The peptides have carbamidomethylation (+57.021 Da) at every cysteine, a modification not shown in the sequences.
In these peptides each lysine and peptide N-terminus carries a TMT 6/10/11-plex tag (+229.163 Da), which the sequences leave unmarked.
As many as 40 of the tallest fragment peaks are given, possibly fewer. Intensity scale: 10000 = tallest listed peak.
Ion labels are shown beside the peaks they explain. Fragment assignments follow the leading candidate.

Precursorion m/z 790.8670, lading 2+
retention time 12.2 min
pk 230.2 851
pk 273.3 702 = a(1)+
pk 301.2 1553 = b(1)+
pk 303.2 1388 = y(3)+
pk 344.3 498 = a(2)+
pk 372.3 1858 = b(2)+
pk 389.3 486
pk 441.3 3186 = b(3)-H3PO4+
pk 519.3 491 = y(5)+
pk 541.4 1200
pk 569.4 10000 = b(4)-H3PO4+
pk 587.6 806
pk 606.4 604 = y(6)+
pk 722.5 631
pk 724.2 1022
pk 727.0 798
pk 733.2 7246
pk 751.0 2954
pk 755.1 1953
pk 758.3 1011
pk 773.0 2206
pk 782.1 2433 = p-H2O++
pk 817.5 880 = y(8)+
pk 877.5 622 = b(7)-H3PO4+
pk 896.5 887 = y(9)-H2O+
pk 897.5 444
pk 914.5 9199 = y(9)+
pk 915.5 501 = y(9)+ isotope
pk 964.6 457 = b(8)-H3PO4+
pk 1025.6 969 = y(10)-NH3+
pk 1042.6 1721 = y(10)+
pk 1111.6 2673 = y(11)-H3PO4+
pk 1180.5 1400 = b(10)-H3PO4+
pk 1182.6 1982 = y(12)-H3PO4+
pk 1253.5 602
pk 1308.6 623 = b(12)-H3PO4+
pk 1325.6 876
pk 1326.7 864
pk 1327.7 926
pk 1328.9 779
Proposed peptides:
#1 AAS(ph)QPPNSSEAGR 99%
Chemical formula: C58[13C]4H103N19[15N]O26P | Theoretical neutral mass: 1579.7195 Da | Mass error: -0.0 ppm | Explained intensity: 63% | Bond coverage: 8 of 12 | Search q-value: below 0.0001 | Observed mass: 1579.719 Da | Residues whose order the peaks leave open: P6-N7, S9-E10, A11-R13

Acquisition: Sample: Homo sapiens. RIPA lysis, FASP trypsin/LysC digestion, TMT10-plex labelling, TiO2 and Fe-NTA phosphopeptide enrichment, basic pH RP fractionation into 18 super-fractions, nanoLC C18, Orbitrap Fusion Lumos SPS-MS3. Experimental condition: strain: ALL-5 primary acute lymphoblastic leukemia cells; material: cells (G1 phase, elutriated); health: acute lymphoblastic leukemia; medium: Iscove's Modified Dulbecco's Medium with supplements; extract: phosphopeptide enriched (TiO2 and Fe-NTA). The peptides come from proteins digested with trypsin. The instrument in this experiment was Orbitrap Fusion Lumos. The fragment scans are low resolution (about ±0.5 m/z).